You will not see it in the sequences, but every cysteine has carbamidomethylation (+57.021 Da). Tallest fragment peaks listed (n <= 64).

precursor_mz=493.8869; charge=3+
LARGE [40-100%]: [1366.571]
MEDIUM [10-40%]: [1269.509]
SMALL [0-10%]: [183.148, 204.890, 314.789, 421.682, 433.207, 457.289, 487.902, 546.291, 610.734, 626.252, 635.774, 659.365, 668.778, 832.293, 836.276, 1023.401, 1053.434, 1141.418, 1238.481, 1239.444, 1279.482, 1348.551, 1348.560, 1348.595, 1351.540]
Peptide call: not identified

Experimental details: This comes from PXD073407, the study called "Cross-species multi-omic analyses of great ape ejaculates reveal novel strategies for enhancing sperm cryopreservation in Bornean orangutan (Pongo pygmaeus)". The study's record names Pan troglodytes and Pongo pygmaeus. Experimental condition: material: sperm cells. The proteins underwent trypsin digestion. MS instrument: Orbitrap Fusion.